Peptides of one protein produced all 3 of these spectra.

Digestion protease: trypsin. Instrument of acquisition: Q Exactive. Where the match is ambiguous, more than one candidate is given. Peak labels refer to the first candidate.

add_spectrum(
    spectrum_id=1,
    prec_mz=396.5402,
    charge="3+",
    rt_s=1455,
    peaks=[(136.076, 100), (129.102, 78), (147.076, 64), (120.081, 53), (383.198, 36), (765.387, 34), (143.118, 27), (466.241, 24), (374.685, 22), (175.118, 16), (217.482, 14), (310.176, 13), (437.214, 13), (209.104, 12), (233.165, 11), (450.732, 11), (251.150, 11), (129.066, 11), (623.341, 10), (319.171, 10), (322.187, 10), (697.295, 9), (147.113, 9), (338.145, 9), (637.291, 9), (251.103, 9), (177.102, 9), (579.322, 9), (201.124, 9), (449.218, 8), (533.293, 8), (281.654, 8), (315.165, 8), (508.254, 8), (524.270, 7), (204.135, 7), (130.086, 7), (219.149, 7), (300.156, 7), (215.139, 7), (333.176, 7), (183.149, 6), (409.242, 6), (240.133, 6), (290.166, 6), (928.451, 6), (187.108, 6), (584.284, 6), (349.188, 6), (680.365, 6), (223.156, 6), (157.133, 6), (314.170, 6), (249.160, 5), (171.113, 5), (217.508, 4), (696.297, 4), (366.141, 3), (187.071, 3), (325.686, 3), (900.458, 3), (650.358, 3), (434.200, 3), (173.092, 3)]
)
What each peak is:
ion	m/z
y2 +GA	147.076
b4	466.241
b5 +L	579.322
b5++	290.166
b6 +A	650.358
b6++	325.686
b7 +D	765.387
b7++	383.198
b8 +Y	928.451
y2-H2O	129.066
b2-H2O	240.133
b4-NH3	449.218
b5-NH3++	281.654
b7-NH3++	374.685
a8	900.458
int. LAD	300.156
int. AHL	322.187
int. EAH	338.145
int. HLAD	437.214
imm(Y)	136.076
Best candidate: KEAHLADYLGA
Posterior probability: 99%

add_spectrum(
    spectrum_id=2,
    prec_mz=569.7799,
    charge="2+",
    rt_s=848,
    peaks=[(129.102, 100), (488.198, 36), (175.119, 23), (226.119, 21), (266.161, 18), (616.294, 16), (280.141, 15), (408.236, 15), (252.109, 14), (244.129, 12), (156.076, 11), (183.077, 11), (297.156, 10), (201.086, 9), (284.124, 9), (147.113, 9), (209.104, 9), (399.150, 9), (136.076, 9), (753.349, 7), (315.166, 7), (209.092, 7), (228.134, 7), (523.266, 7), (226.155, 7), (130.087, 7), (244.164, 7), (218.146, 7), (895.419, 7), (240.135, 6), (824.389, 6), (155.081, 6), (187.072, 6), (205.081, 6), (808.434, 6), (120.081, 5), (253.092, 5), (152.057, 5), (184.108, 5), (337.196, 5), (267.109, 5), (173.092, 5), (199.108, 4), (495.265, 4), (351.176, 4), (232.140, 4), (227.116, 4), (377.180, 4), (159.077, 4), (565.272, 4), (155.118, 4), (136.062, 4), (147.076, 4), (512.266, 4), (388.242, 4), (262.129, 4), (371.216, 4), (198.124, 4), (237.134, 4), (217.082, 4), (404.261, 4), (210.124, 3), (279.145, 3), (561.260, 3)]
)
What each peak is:
ion	m/z
y2 +DA	205.081
y5 +PGE	488.198
y6 +K	616.294
y7 +H	753.349
y7++	377.180
y8 +A	824.389
y9 +A	895.419
y10++ +K	512.266
b2 +DK	244.129
b3 +A	315.166
b5 +AH	523.266
y2-H2O	187.072
b2-H2O	226.119
b3-H2O	297.156
a5	495.265
p-NH3++	561.260
int. AAH	280.141
int. PGE	284.124
int. AHK	337.196
int. PGED	399.150
int. KAAH	408.236
Best candidate: DKAAHKPGEDA
Posterior probability: 99%

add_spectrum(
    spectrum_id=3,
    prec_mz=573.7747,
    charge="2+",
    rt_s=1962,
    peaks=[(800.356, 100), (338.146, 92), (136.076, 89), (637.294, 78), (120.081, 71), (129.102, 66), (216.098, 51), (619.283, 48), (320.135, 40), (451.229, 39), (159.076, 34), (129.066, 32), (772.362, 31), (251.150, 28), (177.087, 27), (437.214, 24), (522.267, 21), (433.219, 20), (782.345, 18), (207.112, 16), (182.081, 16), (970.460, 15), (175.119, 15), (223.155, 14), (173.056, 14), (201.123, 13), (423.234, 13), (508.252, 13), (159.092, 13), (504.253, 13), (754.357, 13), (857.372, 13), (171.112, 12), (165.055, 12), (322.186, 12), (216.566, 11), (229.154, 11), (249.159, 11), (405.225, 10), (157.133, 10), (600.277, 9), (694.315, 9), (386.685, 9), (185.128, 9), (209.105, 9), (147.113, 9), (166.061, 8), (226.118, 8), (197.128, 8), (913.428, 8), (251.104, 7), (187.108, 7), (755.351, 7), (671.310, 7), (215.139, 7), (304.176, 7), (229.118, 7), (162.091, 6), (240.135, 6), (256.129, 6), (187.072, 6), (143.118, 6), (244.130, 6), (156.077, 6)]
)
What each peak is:
ion	m/z
y2 +AS	177.087
b3 +EAH	338.146
b4 +L	451.229
b5 +A	522.267
b6 +D	637.294
b7 +Y	800.356
b9 +LG	970.460
y2-H2O	159.076
y3-H2O	216.098
b3-H2O	320.135
b4-H2O	433.219
b5-H2O	504.253
b6-H2O	619.283
b7-H2O	782.345
a4	423.234
a7	772.362
int. GA	129.066
int. LG-CO	143.118
int. LA-CO	157.133
int. LG	171.112
int. LA	185.128
int. AD	187.072
int. AH	209.105
int. HL-CO	223.155
int. HL	251.150
int. AHL	322.186
int. HLAD	437.214
imm(Y)	136.076
Best candidate: EAHLADYLGAS
Posterior probability: 99%

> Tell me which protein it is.
60S ribosomal protein L6 (AA0117_g6467, A0A177DLR6, Alternaria alternata).

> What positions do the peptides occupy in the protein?
DKAAHKPGEDA (136-146), KEAHLADYLGA (180-190), EAHLADYLGAS (181-191).

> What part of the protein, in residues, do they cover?
The coverage comes to 23 of 205 residues, or 11%.